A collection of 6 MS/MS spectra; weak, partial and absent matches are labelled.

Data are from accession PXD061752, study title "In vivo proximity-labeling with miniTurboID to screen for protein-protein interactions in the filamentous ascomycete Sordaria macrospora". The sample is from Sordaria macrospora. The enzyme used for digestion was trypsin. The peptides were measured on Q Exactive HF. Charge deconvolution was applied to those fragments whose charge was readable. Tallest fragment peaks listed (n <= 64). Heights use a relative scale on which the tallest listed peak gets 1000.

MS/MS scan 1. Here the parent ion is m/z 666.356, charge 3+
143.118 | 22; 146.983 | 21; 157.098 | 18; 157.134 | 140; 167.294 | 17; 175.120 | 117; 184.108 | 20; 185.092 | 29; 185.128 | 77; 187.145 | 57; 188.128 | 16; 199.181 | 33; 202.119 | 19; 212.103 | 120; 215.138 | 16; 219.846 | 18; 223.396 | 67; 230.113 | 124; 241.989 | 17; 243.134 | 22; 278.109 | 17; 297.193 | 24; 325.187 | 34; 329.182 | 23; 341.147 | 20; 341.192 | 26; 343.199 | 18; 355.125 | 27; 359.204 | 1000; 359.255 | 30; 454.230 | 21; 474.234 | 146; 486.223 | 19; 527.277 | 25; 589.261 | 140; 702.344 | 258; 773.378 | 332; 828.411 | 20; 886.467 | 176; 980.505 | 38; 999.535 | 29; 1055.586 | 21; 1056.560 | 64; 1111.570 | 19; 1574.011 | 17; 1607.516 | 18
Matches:
#1 GATLEAGDILGILALDDPSR, 0.99
Chemical formula: C86H145N23O31
Matched intensity: 86%
Cleavages seen: 12 of 19
Observed mass: 1996.046 Da
What each peak is: {"157.098": "internal-PS-CO", "157.134": "internal-LA-CO", "175.120": "y1", "185.092": "internal-PS", "185.128": "internal-LA", "187.145": "internal-TL-CO", "202.119": "a3", "212.103": "b3-H2O", "215.138": "internal-TL", "230.113": "b3", "243.134": "internal-LE", "325.187": "b4-H2O", "341.192": "y3-H2O", "343.199": "b4", "359.204": "y3", "454.230": "b5-H2O", "474.234": "y4", "589.261": "y5", "702.344": "y6", "773.378": "y7", "828.411": "b9", "886.467": "y8", "980.505": "b11-H2O", "999.535": "y9", "1056.560": "y10"}

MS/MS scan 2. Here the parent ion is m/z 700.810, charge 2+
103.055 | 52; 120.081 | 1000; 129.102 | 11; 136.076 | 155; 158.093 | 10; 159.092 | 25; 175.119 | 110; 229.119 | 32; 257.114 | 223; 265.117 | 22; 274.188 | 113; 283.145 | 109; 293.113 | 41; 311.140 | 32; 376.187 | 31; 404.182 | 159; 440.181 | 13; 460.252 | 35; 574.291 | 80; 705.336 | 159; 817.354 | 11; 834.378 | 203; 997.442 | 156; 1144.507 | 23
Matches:
#1 (fo)-EVFYEMNGEVR, 0.90
Chemical formula: C61H89N15O21S
Matched intensity: 97%
Cleavages seen: 8 of 10
Observed mass: 1399.605 Da
What each peak is: {"120.081": "F immonium", "136.076": "Y immonium", "158.093": "y1-NH3", "175.119": "y1", "229.119": "a2", "257.114": "b2", "265.117": "internal-YE-CO", "274.188": "y2", "283.145": "internal-FY-CO", "293.113": "internal-YE", "311.140": "internal-FY", "376.187": "a3", "404.182": "b3", "440.181": "internal-FYE", "460.252": "y4", "574.291": "y5", "705.336": "y6", "817.354": "y7-NH3", "834.378": "y7", "997.442": "y8", "1144.507": "y9"}

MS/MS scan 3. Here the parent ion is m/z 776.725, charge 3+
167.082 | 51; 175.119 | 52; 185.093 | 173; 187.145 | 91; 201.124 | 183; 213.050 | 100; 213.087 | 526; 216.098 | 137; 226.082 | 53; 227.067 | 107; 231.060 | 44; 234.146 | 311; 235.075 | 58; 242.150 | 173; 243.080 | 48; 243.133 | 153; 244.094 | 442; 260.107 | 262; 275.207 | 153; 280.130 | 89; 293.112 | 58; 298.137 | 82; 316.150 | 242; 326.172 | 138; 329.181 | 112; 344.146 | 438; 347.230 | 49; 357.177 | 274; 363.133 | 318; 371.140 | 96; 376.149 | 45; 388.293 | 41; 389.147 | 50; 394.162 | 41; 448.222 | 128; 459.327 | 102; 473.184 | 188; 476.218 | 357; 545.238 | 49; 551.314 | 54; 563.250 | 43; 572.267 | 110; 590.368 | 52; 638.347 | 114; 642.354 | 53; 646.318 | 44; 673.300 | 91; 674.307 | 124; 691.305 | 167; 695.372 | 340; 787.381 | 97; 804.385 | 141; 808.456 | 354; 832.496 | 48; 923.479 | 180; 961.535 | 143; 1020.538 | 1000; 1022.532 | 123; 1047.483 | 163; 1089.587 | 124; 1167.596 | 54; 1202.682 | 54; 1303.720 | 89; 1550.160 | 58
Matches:
#1 M(ox)SQISQIQDLFPDLGSGFISK via the M+1 peak, 0.99
Chemical formula: C103H163N25O34S
Matched intensity: 65%
Cleavages seen: 16 of 20
Observed mass: 2327.153 Da (M+1 peak)
What each peak is: {"185.093": "internal-PD-CO", "201.124": "internal-IS", "213.087": "internal-PD", "216.098": "internal-SQ", "234.146": "y2", "235.075": "b2", "242.150": "internal-QI", "244.094": "internal-QD", "326.172": "internal-PDL", "329.181": "internal-SQI", "347.230": "y3", "357.177": "internal-IQD", "363.133": "b3", "448.222": "a4", "476.218": "b4", "545.238": "b5-H2O", "551.314": "y5", "563.250": "b5", "638.347": "y6", "673.300": "b6-H2O", "674.307": "b6-H2O isotope", "691.305": "b6", "695.372": "y7", "787.381": "b7-NH3", "804.385": "b7", "808.456": "y8", "923.479": "y9", "1020.538": "y10", "1047.483": "b9", "1167.596": "y11"}

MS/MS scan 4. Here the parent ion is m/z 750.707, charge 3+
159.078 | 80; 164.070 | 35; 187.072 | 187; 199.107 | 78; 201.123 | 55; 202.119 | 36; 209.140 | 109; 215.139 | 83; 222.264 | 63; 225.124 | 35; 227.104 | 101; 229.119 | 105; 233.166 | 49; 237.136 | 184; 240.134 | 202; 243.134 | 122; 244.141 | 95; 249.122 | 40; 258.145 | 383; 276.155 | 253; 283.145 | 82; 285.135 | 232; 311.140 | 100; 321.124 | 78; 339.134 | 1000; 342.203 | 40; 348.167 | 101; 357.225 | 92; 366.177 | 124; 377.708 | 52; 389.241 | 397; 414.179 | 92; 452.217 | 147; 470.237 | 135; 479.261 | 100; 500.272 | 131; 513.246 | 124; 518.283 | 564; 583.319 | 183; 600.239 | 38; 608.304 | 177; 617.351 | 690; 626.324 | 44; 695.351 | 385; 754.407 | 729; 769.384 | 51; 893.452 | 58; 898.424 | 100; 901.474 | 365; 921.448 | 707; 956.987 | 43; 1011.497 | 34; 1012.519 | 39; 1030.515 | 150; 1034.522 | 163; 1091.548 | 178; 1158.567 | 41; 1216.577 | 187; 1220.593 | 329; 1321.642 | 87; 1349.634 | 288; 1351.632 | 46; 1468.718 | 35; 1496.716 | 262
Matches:
#1 (fo)-YFLSRPEIGEEFHVELEK, 0.90
Chemical formula: C104H152N24O32
Matched intensity: 90%
Cleavages seen: 13 of 17
Observed mass: 2249.099 Da
What each peak is: {"159.078": "internal-GE-CO", "164.070": "a1", "187.072": "internal-GE", "199.107": "internal-PE-CO", "201.123": "internal-LS", "209.140": "internal-HV-CO", "215.139": "internal-EI-CO", "225.124": "internal-EI-H2O", "227.104": "internal-PE", "229.119": "internal-VE", "237.136": "internal-HV", "243.134": "internal-EI", "244.141": "internal-SR", "258.145": "y2-H2O", "276.155": "y2", "285.135": "internal-FH", "311.140": "a2", "321.124": "b2-H2O", "339.134": "b2", "342.203": "internal-VEL", "348.167": "internal-HVE-H2O", "357.225": "internal-LSR", "366.177": "internal-HVE", "377.708": "y6²⁺", "389.241": "y3", "414.179": "internal-EFH", "452.217": "b3", "470.237": "internal-SRPE", "479.261": "internal-HVEL", "500.272": "y4-H2O", "513.246": "internal-EFHV", "518.283": "y4", "617.351": "y5", "695.351": "b5", "754.407": "y6", "769.384": "y13-H2O²⁺", "893.452": "a7", "901.474": "y7", "921.448": "b7", "1012.519": "y8-H2O", "1030.515": "y8", "1034.522": "b8", "1091.548": "b9", "1216.577": "y10", "1220.593": "b10", "1321.642": "a11", "1349.634": "b11", "1468.718": "a12", "1496.716": "b12"}

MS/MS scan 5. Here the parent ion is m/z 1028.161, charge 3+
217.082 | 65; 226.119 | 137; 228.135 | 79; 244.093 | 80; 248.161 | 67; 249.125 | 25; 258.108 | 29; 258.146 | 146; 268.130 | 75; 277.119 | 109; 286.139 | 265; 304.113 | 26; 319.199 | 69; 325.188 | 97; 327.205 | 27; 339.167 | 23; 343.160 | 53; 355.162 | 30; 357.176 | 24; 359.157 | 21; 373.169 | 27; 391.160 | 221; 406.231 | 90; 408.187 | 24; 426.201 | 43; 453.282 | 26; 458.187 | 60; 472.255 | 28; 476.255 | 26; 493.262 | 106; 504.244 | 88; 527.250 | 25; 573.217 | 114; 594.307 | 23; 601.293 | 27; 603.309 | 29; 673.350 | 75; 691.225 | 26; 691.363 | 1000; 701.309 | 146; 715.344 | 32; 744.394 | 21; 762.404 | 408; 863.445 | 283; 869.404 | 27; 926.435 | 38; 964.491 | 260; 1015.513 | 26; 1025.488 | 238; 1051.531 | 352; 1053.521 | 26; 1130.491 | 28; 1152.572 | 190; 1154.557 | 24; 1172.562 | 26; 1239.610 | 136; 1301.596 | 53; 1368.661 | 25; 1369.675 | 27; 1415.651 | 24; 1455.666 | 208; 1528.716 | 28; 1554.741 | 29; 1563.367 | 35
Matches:
#1 (fo)-KEGDDKPQVFENIVSESTSTTAPTSSATK, 0.60
#2 K(fo)EGDDKPQVFENIVSESTSTTAPTSSATK, 0.25
Observed mass: 3081.461 Da
What each peak is for the leading candidate: {"217.082": "internal-SE", "226.119": "internal-PQ", "228.135": "internal-QV", "244.093": "internal-EN", "248.161": "y2", "249.125": "internal-FE-CO", "258.146": "a2", "268.130": "b2-H2O", "277.119": "internal-FE", "286.139": "b2", "304.113": "internal-SES", "319.199": "y3", "325.188": "internal-PQV", "327.205": "internal-NIV", "339.167": "internal-ENI-H2O", "343.160": "b3", "357.176": "internal-ENI", "359.157": "internal-DDK", "373.169": "internal-PTSS", "391.160": "internal-FEN", "406.231": "y4", "453.282": "internal-KPQV", "458.187": "b4", "472.255": "internal-PQVF", "493.262": "y5", "504.244": "b9-H2O²⁺", "573.217": "b5", "594.307": "y6", "673.350": "y7-H2O", "691.363": "y7", "701.309": "b6", "715.344": "internal-PQVFEN", "744.394": "y8-H2O", "762.404": "y8", "863.445": "y9", "926.435": "b8", "964.491": "y10", "1025.488": "b9", "1051.531": "y11", "1152.572": "y12", "1154.557": "b10-H2O", "1172.562": "b10", "1239.610": "y13", "1301.596": "b11", "1368.661": "y14", "1369.675": "y14 isotope", "1415.651": "b12", "1455.666": "y15", "1528.716": "b13", "1554.741": "y16"}

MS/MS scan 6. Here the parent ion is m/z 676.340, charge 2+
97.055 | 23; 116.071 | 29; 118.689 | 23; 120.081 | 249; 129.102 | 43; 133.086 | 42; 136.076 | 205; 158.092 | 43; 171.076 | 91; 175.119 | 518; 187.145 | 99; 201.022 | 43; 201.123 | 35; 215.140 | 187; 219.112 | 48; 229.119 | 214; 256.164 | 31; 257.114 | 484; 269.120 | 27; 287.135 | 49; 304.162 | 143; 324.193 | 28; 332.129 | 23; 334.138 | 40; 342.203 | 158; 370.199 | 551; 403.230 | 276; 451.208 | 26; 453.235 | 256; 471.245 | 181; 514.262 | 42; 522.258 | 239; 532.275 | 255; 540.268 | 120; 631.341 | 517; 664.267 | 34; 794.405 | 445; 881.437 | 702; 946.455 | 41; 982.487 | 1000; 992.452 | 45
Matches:
#1 (fo)-DLLTSYVEVER, 0.90
Chemical formula: C59H94N14O22
Matched intensity: 85%
Cleavages seen: 9 of 10
Observed mass: 1350.665 Da
What each peak is: {"136.076": "Y immonium", "158.092": "y1-NH3", "175.119": "y1", "187.145": "internal-LT-CO", "215.140": "internal-LT", "229.119": "a2", "257.114": "b2", "287.135": "y2-NH3", "304.162": "y2", "342.203": "a3", "370.199": "b3", "403.230": "y3", "453.235": "b4-H2O", "471.245": "b4", "514.262": "y4-H2O", "532.275": "y4", "540.268": "b5-H2O", "631.341": "y5", "794.405": "y6", "881.437": "y7", "982.487": "y8"}